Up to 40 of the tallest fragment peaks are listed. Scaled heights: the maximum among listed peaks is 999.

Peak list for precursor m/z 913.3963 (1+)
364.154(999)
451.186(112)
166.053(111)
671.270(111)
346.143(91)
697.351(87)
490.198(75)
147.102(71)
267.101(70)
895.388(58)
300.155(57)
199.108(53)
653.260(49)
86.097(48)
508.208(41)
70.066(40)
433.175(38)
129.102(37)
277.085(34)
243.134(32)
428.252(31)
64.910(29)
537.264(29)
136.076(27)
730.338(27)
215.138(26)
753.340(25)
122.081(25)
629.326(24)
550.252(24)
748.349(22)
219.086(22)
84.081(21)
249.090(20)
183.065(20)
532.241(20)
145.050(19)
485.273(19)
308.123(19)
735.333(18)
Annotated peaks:
- 166.053: y1 +M(ox)
- 267.101: y2 +T
- 364.154: y3 +P
- 451.186: y4 +S
- 508.208: y5 +G
- 671.270: y6 +Y
- 243.134: b2 +LE
- 550.252: b5 +YGS
- 748.349: b7 +PT
- 249.090: y2-H2O
- 300.155: y3-CH4SO
- 346.143: y3-H2O
- 433.175: y4-H2O
- 490.198: y5-H2O
- 653.260: y6-H2O
- 532.241: b5-H2O
- 730.338: b7-H2O
- 215.138: a2
- 895.388: p-H2O
- 199.108: int. PT
- 308.123: int. YGS
- 70.066: P immonium
- 86.097: L/I immonium
- 136.076: Y immonium
Possible sequences:
* LEYGSPTM(ox), 0.99
Modifications: oxidation on M8
Mass error: -0.9 ppm
Backbone bonds with an ion: 6 of 7
From protein: Protein chibby homolog 1 (CBY1, Q9Y3M2)
Measured neutral mass: 912.389 Da

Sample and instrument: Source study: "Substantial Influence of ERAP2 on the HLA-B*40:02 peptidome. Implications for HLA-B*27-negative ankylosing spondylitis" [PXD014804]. Origin (species): Homo sapiens. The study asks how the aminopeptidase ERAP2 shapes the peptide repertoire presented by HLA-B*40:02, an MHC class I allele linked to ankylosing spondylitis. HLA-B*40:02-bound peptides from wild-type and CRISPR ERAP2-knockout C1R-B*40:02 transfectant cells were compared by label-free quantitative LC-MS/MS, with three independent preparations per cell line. The sample: strain: HMy2.C1R transfected with HLA-B*40:02; material: B lymphoblastoid cells; extract: HLA class I-bound peptides (W6/32 immunoaffinity, acid elution). No protease was used to prepare these peptides. Fragmentation: HCD; instrument: Q Exactive.